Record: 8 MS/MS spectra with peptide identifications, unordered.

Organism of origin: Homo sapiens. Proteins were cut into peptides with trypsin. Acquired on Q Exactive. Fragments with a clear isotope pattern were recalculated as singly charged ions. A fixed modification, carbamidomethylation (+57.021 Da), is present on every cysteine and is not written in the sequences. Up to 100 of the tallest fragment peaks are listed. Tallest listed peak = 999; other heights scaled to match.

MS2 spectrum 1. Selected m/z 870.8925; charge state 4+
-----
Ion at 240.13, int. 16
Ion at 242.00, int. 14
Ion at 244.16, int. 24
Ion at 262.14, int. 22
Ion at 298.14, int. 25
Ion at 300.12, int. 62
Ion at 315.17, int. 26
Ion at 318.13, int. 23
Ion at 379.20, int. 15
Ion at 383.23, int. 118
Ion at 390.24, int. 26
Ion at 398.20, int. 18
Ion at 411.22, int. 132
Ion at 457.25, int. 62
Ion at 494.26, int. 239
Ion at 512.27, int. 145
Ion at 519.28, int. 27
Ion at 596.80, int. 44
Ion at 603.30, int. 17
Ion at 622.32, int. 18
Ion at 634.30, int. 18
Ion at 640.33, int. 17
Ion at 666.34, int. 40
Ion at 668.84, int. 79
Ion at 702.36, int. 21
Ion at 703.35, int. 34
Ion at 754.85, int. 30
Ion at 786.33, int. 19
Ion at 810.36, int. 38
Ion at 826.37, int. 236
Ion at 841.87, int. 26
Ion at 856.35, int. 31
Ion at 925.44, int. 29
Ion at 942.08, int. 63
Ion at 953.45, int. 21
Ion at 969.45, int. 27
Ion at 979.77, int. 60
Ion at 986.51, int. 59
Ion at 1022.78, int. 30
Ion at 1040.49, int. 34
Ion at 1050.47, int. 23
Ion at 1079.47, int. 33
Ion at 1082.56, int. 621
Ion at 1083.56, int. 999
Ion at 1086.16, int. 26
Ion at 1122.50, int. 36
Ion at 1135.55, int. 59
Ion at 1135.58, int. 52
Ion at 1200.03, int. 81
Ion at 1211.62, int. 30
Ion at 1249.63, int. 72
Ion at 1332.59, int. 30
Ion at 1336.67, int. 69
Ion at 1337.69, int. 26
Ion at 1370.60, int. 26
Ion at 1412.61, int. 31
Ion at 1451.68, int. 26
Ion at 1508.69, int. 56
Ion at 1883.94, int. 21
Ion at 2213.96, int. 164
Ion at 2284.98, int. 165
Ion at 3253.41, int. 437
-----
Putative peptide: VQSTELCAGHLAGGTDSCQGDSGGPLVCFEKDK
How sure: high, 99%
Competing matches: -
Peak assignments: 3253.41 = y31; 826.37 = y6; 2284.98 = y22; 2213.96 = y21; 668.84 = y12++; 1249.63 = y11; 1336.67 = y12; 300.12 = internal STE-H2O; 1508.69 = y14; 1135.58 = y9; 596.80 = y10++; 666.34 = y5; 810.36 = y15-NH3++; 754.85 = y14++; 925.44 = y7; 519.28 = y4; 315.17 = b3; 390.24 = y3; 1451.68 = y13; 298.14 = b3-NH3; 318.13 = internal STE; 1050.47 = y19++; 262.14 = y2; 634.30 = b12++; 398.20 = y10+++; 640.33 = b6-H2O; 379.20 = y9+++

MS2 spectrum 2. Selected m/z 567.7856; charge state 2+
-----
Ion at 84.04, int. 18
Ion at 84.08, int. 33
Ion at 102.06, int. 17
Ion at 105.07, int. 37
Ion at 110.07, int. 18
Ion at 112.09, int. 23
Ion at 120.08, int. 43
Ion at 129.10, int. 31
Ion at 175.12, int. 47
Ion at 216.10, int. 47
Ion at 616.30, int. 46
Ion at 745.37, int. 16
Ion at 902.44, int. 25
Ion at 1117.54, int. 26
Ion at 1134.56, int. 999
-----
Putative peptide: SQFRPENTR
How sure: high, 99%
Competing matches: -
Peak assignments: 1134.56 = precursor; 175.12 = y1; 216.10 = b2; 616.30 = y5; 120.08 = immonium F; 902.44 = y7-NH3; 112.09 = immonium R-NH3; 84.04 = immonium E-H2O; 102.06 = immonium E; 745.37 = b6

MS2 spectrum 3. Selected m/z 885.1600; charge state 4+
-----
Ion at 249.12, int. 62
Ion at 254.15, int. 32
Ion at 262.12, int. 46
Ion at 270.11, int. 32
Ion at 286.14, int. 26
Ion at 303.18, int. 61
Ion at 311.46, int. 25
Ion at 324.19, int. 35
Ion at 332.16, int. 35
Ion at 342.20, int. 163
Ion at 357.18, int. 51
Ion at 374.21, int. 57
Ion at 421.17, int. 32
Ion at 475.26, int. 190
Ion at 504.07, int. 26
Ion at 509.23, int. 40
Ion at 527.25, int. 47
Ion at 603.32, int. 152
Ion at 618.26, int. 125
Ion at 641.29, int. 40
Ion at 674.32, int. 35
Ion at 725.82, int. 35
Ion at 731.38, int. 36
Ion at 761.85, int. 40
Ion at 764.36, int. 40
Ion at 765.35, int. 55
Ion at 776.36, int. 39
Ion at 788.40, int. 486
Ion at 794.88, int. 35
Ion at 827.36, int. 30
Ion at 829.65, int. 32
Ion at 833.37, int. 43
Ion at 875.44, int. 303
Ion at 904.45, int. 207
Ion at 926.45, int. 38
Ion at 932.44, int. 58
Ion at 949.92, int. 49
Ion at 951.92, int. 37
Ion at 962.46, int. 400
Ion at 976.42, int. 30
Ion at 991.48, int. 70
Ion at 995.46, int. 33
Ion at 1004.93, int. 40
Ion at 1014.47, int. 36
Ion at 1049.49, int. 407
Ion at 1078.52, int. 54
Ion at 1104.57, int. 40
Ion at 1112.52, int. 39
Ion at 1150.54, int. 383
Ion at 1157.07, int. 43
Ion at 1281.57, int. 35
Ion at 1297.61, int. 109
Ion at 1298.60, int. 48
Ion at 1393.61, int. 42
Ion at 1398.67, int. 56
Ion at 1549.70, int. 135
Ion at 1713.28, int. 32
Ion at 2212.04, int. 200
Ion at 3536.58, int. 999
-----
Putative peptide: ADIGCTPGSGKDYAGVFSDAGLTFTSSSGQQTAQR
How sure: high, 99%
Competing matches: -
Peak assignments: 788.40 = y7; 1049.49 = y10; 962.46 = y9; 1150.54 = y11; 875.44 = y8; 475.26 = y4; 603.32 = y5; 1549.70 = b16; 618.26 = b6; 1297.61 = y12; 249.12 = internal TF; 303.18 = y2; 374.21 = y3; 1398.67 = y13; 357.18 = b4; 949.92 = b19++; 1393.61 = b14; 1004.93 = b21-H2O++; 1112.52 = b23-NH3++; 731.38 = y6; 725.82 = b15++; 421.17 = internal FSDA; 976.42 = b20-H2O++; 286.14 = internal DIG

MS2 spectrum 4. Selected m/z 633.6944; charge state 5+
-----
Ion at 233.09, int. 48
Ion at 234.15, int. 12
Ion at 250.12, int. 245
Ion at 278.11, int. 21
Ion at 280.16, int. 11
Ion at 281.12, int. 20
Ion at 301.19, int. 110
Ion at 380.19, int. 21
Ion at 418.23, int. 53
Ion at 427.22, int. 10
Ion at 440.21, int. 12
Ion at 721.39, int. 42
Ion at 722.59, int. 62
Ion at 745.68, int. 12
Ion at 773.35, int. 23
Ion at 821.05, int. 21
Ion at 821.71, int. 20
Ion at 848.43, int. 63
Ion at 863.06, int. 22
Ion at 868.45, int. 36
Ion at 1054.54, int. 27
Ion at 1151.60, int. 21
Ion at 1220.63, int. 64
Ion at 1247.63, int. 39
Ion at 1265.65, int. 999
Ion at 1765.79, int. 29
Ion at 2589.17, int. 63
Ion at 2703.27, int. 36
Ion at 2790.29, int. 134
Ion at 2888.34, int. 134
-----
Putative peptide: NYPSLELDKMAHGYGEESEEERGLEPGK
How sure: fairly high, 90%
Competing matches: -
Peak assignments: 250.12 = a2; 2790.29 = y25; 301.19 = y3; 2703.27 = y24; 868.45 = y8-NH3; 1765.79 = y16; 773.35 = y14++; 821.05 = y22+++; 278.11 = b2; 427.22 = internal PSLE

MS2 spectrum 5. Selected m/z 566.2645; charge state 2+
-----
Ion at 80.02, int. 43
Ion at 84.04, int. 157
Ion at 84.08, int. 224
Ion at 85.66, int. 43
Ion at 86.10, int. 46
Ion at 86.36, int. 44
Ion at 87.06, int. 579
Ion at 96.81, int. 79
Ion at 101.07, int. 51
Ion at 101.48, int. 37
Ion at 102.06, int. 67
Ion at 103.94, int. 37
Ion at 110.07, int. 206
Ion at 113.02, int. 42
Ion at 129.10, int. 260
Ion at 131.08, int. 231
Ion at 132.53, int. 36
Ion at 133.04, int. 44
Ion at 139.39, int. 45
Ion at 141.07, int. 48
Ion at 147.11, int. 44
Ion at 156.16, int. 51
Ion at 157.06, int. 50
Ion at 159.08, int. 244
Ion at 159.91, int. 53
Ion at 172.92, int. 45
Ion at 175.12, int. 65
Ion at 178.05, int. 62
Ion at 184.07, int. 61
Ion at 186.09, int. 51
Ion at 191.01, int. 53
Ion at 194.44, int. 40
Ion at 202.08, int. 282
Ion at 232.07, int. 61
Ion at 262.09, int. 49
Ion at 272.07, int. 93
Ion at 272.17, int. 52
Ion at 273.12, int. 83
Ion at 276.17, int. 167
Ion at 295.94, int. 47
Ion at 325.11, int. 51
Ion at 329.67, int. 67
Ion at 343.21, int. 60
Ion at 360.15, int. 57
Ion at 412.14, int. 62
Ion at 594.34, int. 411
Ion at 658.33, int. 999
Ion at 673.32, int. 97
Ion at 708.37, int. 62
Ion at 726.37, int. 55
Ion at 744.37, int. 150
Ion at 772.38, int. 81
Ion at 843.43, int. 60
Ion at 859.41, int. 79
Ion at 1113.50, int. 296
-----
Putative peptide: SANSNPAM(+15.99)APR
How sure: high, 99%
Competing matches: -
Peak assignments: 658.33 = y6; 87.06 = immonium N; 594.34 = y6-CH4SO; 159.08 = b2; 131.08 = a2; 273.12 = b3; 772.38 = y7; 859.41 = y8; 329.67 = y6++; 175.12 = y1; 708.37 = y7-CH4SO; 343.21 = y3; 360.15 = b4; 272.17 = y2; 141.07 = b2-H2O

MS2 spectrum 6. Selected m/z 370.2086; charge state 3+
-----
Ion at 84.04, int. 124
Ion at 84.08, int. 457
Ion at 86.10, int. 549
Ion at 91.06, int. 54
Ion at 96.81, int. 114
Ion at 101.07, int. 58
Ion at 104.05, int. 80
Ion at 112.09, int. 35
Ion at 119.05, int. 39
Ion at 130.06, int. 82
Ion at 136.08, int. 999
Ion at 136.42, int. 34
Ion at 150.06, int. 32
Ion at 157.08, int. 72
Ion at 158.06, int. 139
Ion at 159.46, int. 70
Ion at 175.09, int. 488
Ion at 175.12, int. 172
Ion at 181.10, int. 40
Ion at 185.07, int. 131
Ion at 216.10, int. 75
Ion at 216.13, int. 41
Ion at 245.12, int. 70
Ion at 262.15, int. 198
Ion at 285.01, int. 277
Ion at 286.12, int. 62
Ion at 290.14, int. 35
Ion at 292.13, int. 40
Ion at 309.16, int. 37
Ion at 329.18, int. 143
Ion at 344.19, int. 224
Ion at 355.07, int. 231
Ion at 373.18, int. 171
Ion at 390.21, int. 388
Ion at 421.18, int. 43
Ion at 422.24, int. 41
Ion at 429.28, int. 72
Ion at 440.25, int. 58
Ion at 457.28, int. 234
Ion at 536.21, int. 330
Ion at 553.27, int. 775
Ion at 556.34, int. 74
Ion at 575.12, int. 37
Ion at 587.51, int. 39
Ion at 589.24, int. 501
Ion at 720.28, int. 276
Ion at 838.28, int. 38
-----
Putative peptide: KSQLVYQSR
How sure: high, 99%
Competing matches: -
Peak assignments: 136.08 = immonium Y; 553.27 = y4; 86.10 = immonium L/I; 84.08 = immonium K-NH3; 390.21 = y3; 457.28 = b4; 344.19 = b3; 262.15 = y2; 175.12 = y1; 373.18 = y3-NH3; 329.18 = internal SQL; 84.04 = immonium Q-NH3; 216.10 = internal SQ; 556.34 = b5; 429.28 = a4; 245.12 = y2-NH3; 101.07 = immonium Q; 440.25 = b4-NH3; 216.13 = b2; 292.13 = internal YQ; 112.09 = immonium R-NH3

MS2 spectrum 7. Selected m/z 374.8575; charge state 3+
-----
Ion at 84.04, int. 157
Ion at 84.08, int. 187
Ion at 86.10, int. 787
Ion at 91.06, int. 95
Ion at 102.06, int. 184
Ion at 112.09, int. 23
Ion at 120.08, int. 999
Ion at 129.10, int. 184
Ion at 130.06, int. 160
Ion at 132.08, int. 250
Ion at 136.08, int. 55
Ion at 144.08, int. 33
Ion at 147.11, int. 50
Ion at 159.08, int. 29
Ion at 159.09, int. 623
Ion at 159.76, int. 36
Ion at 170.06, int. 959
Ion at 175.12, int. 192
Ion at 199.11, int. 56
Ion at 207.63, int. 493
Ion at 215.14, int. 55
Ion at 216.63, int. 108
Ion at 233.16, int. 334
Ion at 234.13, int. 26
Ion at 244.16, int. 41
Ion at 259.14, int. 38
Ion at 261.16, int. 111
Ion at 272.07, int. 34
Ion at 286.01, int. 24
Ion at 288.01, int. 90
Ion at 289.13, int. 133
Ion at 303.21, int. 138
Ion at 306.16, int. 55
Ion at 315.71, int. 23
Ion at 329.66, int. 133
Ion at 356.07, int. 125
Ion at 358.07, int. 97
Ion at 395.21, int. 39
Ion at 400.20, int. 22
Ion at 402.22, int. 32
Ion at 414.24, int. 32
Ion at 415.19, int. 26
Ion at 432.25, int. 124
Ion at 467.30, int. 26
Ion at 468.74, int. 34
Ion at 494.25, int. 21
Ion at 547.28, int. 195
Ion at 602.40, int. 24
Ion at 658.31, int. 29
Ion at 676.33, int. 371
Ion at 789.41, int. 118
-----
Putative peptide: WFLEDEKR
How sure: high, 99%
Competing matches: -
Peak assignments: 120.08 = immonium F; 86.10 = immonium L/I; 159.09 = immonium W; 207.63 = y3-H2O++; 676.33 = y5; 233.16 = internal FL-CO; 547.28 = y4; 175.12 = y1; 84.08 = immonium K-NH3; 102.06 = immonium E; 84.04 = immonium E-H2O; 303.21 = y2; 329.66 = y5-H2O++; 432.25 = y3; 789.41 = y6; 261.16 = internal FL; 216.63 = y3++; 306.16 = a2; 395.21 = y6++; 468.74 = y7++; 658.31 = y5-H2O; 112.09 = immonium R-NH3

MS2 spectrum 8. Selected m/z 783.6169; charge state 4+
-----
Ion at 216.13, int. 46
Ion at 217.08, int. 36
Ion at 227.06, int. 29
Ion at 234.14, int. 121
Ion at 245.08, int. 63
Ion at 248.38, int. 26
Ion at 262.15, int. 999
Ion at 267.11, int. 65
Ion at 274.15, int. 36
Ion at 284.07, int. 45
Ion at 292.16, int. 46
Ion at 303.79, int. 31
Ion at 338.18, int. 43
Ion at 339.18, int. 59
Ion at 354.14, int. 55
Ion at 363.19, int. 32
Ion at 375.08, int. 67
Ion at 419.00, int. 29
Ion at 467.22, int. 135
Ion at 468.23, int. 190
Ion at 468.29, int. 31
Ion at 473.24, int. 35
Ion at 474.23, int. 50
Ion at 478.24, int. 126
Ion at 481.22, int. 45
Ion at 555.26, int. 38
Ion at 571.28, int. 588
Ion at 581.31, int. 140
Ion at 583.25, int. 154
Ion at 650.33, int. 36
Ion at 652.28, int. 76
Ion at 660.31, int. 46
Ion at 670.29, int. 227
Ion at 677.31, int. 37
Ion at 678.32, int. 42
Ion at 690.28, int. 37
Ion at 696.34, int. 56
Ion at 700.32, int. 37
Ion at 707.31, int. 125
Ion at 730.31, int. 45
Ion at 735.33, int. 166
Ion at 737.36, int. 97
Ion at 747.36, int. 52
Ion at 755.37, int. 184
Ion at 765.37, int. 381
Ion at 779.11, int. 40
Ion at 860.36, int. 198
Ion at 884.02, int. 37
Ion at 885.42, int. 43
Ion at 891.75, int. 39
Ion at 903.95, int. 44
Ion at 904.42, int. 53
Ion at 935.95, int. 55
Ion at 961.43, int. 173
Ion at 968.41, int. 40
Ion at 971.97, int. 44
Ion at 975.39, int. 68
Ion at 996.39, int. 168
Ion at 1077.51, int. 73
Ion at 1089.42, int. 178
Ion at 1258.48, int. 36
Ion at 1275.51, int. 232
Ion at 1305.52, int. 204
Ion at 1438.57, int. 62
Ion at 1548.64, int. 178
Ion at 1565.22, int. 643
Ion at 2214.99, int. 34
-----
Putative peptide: EDSKEAEKSGEATDGARPQALPEPM(+15.99)QESK
How sure: fairly high, 90%
Competing matches: -
Peak assignments: 755.37 = y13-NH3++; 961.43 = y8; 735.33 = y6; 234.14 = y2; 245.08 = b2; 935.95 = y17++; 216.13 = y2-H2O; 481.22 = y8++; 730.31 = b14-H2O++; 903.95 = y17-CH4SO++; 885.42 = y16++; 779.11 = precursor-H2O++++; 217.08 = a2; 473.24 = y4-H2O; 363.19 = y3; 227.06 = b2-H2O